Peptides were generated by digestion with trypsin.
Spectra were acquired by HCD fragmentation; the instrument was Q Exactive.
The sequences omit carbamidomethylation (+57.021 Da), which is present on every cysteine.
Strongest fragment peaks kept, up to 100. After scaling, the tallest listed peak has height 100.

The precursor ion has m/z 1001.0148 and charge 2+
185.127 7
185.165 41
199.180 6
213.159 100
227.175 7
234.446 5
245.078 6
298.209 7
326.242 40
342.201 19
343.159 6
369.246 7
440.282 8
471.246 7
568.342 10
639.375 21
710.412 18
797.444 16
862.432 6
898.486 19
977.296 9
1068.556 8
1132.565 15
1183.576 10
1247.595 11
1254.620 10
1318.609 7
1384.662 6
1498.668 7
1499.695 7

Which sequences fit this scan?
{"IVILDEADSM[Oxidation]TSAAQAALR[Label:13C(6)15N(4)]": "99%"}

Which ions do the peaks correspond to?
185.127 y1, 298.209 y2, 369.246 y3, 440.282 y4, 568.342 y5, 639.375 y6, 710.412 y7, 797.444 y8, 898.486 y9, 1132.565 y11, 1247.595 y12, 1318.609 y13, 213.159 b2, 326.242 b3, 1068.556 y11-CH4SO, 1254.620 y13-CH4SO, 185.165 a2, 199.180 internal IL-CO, 227.175 internal IL, 342.201 internal ILD